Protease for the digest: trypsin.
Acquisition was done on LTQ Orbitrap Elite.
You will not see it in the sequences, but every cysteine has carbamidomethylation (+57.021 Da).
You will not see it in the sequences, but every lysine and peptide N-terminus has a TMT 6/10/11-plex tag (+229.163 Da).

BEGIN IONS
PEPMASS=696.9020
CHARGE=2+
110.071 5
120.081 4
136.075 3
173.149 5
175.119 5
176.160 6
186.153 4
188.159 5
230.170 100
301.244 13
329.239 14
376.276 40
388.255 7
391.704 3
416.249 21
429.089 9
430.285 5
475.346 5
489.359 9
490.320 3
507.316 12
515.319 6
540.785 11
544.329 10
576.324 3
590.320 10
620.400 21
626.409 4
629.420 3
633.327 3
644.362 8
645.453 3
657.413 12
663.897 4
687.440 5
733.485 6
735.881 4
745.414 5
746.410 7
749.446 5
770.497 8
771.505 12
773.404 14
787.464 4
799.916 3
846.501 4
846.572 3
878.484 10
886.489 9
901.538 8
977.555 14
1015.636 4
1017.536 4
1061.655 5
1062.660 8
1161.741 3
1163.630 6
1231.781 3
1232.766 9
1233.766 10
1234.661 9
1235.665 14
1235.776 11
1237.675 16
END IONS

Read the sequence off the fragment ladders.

The precursor ion at m/z 696.9020 carries charge 2+, so its neutral mass is 1391.789 Da.

y ladder, starting at 19.018 for water plus a proton, read from the C-terminus:
y1 376.276: +357.258 = K(+229.16)
y2 507.316: +131.040 = M
y3 620.400: +113.084 = L/I
y4 749.446: +129.046 = E
y5 878.484: +129.038 = E
y6 977.555: +99.071 = V
Last y ion to whole peptide (MH+): 415.24 = W with the terminal +229.16

The b ions, taken from the N-terminus, build up from a proton (1.007):
b1 416.249: +415.242 = W with the terminal +229.16
b2 515.319: +99.070 = V
b3 644.362: +129.043 = E
b4 773.404: +129.042 = E
b5 886.489: +113.085 = L/I
b6 1017.536: +131.047 = M
Taking water and the last b ion from MH+ leaves 357.25 = K(+229.16)

The matched peptide reads WVEELMK and has a calculated mass of 1391.789 Da. Telling L from I takes more than these masses.

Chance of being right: 99%
What each peak is:
376.276: y1
507.316: y2
620.400: y3
749.446: y4
878.484: y5
977.555: y6
416.249: b1
515.319: b2
644.362: b3
773.404: b4
886.489: b5
1017.536: b6
388.255: a1
745.414: a4
230.170: intact tag